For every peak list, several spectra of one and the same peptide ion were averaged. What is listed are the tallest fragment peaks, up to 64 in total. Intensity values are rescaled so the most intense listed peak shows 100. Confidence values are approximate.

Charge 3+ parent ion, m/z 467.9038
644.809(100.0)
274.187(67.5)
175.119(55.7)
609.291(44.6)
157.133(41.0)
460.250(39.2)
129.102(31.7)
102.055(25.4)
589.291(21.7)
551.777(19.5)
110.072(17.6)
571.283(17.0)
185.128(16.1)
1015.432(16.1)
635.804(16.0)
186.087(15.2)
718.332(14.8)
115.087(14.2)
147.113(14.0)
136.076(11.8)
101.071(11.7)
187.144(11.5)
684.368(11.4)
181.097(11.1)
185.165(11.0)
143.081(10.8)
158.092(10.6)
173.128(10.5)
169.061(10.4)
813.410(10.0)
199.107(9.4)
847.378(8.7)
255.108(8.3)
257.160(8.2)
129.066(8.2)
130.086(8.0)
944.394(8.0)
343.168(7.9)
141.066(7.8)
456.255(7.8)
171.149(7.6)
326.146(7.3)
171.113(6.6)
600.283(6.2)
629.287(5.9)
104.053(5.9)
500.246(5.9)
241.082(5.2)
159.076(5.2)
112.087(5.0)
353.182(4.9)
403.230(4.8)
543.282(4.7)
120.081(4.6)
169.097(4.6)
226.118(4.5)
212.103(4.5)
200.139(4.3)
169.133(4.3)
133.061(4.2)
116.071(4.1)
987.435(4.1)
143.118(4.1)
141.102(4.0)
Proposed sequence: LADRVEEEGEVR
Est. probability: 0.99
Share of listed intensity explained: 62%
Backbone bonds with an ion: 11 of 11
From protein: Sulfite reductase [NADPH] flavoprotein alpha-component (cysJ, P38038)
Location: 425-436
Species: Escherichia coli
Order taken from the database: none
Peaks accounted for: immonium E at 102.055 | immonium R-NH3 at 112.087 | a2 at 157.133 | y1-NH3 at 158.092 | y1 at 175.119 | b2 at 185.128 | y2-NH3 at 257.160 | y2 at 274.187 | internal ADR at 343.168 | y3 at 403.230 | b4 at 456.255 | y4 at 460.250 | b9++ at 500.246 | y9++ at 551.777 | y5-H2O at 571.283 | y5 at 589.291 | y10-H2O++ at 600.283 | y10++ at 609.291 | y11-H2O++ at 635.804 | y11++ at 644.809 | b6 at 684.368 | y6 at 718.332 | b7 at 813.410 | y7 at 847.378

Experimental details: Species: Escherichia coli. Fragmentation: HCD.